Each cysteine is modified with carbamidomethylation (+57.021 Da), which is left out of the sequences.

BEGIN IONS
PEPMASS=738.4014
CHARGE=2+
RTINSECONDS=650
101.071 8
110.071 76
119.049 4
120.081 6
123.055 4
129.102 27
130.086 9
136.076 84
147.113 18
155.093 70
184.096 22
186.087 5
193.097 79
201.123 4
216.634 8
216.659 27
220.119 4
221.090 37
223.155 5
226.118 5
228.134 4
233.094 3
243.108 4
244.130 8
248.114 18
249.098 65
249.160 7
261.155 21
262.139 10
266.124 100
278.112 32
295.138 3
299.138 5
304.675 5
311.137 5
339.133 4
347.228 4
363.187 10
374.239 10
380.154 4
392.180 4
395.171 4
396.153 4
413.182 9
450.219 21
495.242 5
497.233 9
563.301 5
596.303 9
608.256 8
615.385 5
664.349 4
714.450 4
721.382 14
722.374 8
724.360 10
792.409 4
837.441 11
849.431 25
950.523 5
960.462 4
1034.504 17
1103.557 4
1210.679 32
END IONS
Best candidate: HQPGGGK[+100.0160]VQIINK (very high)
PTMs: succinylation on K7 | Monoisotopic mass: 1474.7892 Da | Error: -0.7 ppm | Explained intensity: 40% | Bonds covered: 7 of 12 | Protein: Microtubule-associated protein tau (Mapt, P10637) | Taxon: Mus musculus | Neutral mass: 1474.788 Da | Order not shown by the fragments: H1-Q2, P3-K7
Peak identities: 101.07 immonium Q, 110.07 immonium H, 129.10 y1-H2O, 130.09 y1-NH3, 147.11 y1, 244.13 y2-NH3, 248.11 b2-H2O, 249.10 b2-NH3, 261.16 y2, 266.12 b2, 374.24 y3, 495.24 b9++, 497.23 internal PGGGK[+100.0160], 596.30 internal PGGGK[+100.0160]V, 615.39 y5, 714.45 y6, 1210.68 y11

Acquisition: This one is from Mus musculus. Proteolysis was carried out with trypsin. Spectra were acquired by HCD fragmentation; the instrument was Q Exactive HF.